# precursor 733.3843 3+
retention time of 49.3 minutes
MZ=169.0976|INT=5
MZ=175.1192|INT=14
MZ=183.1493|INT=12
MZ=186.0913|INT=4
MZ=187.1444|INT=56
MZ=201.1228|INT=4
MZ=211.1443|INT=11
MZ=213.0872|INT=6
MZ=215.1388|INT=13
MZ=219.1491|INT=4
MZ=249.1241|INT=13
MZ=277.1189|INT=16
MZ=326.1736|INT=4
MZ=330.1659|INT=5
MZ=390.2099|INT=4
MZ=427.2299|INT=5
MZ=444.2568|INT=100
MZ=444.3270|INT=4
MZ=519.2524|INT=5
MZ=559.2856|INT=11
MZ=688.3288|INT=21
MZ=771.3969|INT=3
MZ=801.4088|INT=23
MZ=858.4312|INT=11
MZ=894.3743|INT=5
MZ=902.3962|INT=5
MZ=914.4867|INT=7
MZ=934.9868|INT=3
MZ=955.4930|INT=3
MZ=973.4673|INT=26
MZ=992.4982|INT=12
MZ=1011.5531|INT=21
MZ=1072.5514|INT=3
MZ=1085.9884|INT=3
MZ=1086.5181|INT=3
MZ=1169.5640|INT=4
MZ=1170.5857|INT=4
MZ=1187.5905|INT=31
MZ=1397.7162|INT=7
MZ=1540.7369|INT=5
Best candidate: TLDSSARLEVDPLIEDPATR 0.99
Molecular formula: C93H156N26O35 | Monoisotopic mass: 2197.1226 Da | Explained intensity: 77% | Bond coverage: 10 of 19 | Measured neutral mass: 2197.131 Da
Peak labels: y1 +R (175.1192) | y4 +PAT (444.2568) | y5 +D (559.2856) | y6 +E (688.3288) | y7 +I (801.4088) | y8 +L (914.4867) | y9 +P (1011.5531) | y17^2 (934.9868) | y18^2 +D (992.4982) | b2 +TL (215.1388) | b3 +D (330.1659) | b10 (1072.5514) | b11 +D (1187.5905) | b13 +PL (1397.7162) | y4-NH3 (427.2299) | b9-H2O (955.4930) | b11-H2O (1169.5640) | b11-NH3 (1170.5857) | a2 (187.1444) | PA internal (169.0976) | PL-CO internal (183.1493) | PL internal (211.1443) | DP internal (213.0872) | DPL internal (326.1736)

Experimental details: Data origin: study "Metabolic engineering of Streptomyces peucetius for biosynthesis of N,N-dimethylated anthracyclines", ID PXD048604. In terms of species, the sample is from Streptomyces peucetius subsp. caesius. Peptides were produced with trypsin as the protease. MS instrument: Q Exactive HF | fragmentation: HCD.